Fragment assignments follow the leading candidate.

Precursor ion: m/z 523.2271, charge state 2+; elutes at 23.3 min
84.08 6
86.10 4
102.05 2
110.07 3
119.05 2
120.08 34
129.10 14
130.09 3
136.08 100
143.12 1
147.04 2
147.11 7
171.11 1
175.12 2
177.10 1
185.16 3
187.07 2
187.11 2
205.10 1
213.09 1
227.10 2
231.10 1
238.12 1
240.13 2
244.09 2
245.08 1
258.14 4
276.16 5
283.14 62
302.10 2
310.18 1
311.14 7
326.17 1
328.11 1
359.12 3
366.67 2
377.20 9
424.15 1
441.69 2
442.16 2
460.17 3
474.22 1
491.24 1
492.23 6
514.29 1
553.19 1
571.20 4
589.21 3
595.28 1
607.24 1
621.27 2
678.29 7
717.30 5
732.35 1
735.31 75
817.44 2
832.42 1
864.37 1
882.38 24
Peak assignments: 147.11 = y(1)+, 276.16 = y(2)+, 377.20 = y(3)+, 492.23 = y(4)+, 621.27 = y(5)+, 678.29 = y(6)+, 735.31 = y(7)+, 882.38 = y(8)+, 441.69 = y(8)++, 311.14 = b(2)+, 129.10 = y(1)-H2O+, 130.09 = y(1)-NH3+, 258.14 = y(2)-H2O+, 474.22 = y(4)-H2O+, 717.30 = y(7)-H2O+, 864.37 = y(8)-H2O+, 283.14 = a(2)+, 177.10 = internal FG-CO, 187.07 = internal GE, 205.10 = internal FG, 213.09 = internal TE-H2O, 231.10 = internal TE, 244.09 = internal GGE, 245.08 = internal ED, 302.10 = internal GED, 359.12 = internal GGED, 84.08 = immonium K-NH3, 102.05 = immonium E, 120.08 = immonium F, 136.08 = immonium Y
Plausible peptides:
  YFGGEDTEK, firm, 99%
Error: -0.3 ppm | Bonds covered: 8 of 8 | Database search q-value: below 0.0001 | Order not shown by the fragments: none

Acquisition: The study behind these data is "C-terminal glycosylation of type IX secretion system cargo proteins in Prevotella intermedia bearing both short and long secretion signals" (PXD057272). The sample was obtained from Prevotella intermedia ATCC 25611 = DSM 20706. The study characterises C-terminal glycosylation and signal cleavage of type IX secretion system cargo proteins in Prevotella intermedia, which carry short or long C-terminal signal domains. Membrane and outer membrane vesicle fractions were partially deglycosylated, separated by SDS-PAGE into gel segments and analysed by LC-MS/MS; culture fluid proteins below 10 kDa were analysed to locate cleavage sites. Sample details: strain: ATCC 25611; medium: brain-heart infusion and tryptic soy broth with hemin, vitamin K and cysteine; time: 24 h growth. Digestion protease: trypsin. For these measurements the instrument was Orbitrap Fusion Lumos.